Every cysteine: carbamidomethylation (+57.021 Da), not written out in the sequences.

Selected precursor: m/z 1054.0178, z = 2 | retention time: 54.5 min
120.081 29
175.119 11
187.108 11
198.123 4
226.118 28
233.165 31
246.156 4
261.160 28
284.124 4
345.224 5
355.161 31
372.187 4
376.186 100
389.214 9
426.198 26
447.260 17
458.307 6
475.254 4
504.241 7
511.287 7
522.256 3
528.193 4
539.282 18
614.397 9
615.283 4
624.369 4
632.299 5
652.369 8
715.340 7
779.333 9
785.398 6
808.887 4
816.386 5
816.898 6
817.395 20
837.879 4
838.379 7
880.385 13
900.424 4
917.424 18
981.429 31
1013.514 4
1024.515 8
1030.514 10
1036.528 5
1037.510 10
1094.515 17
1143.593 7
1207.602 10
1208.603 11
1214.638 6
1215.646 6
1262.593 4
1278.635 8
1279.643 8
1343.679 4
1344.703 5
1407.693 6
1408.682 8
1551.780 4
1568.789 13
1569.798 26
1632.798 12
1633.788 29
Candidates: {"FLDVPQEALITTM[Oxidation]QDNQK": "99%"}
Precursor error: -4.4 ppm; Intensity explained: 69%
Ion assignments:
120.081	F immonium
198.123	internal PQ-CO
226.118	internal PQ
233.165	a2+
261.160	b2+
355.161	internal PQE
372.187	y3-NH3+
376.186	b3+
389.214	y3+
426.198	internal PQEA
447.260	a4+
475.254	b4+
504.241	y4+
539.282	internal PQEAL
632.299	y5+
652.369	internal PQEALI
715.340	y6-CH4SO+
779.333	y6+
816.386	y7-CH4SO+
816.898	y14++
880.385	y7+
981.429	y8+
1030.514	y9-CH4SO+
1094.515	y9+
1143.593	y10-CH4SO+
1207.602	y10+
1208.603	y10+ isotope
1214.638	y11-CH4SO+
1215.646	y11-CH4SO+ isotope
1278.635	y11+
1279.643	y11+ isotope
1343.679	y12-CH4SO+
1568.789	y14-CH4SO+
1632.798	y14+

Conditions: The protein sample was treated with trypsin for digestion. The peptide ions were fragmented by HCD; the mass spectrometer was Q Exactive Plus.